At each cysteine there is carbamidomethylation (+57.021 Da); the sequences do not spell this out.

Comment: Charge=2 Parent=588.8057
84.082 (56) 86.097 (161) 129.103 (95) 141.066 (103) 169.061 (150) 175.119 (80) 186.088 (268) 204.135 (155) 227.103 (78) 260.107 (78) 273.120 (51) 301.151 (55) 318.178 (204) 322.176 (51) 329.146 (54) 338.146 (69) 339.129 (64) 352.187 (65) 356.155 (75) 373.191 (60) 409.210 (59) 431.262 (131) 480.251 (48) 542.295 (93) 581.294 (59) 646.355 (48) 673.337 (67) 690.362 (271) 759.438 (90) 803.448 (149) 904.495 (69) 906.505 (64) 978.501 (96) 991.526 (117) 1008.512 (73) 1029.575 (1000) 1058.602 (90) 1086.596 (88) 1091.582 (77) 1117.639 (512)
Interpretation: not identified

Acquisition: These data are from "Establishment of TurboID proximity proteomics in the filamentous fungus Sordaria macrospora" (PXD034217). Material from Sordaria macrospora was analysed. Recorded for this sample: material: mycelium; medium: Sordaria Westergaard's medium with 50 nM biotin and 40 mg/L arginine; time: 4 days growth; treatment: biotin boost 10 µM, 30 min; extract: biotin affinity purification (Strep-Tactin). Proteolysis was carried out with trypsin. Instrument | Q Exactive HF. Multiply charged fragments may be listed at their singly charged m/z, since the data were charge-deconvoluted.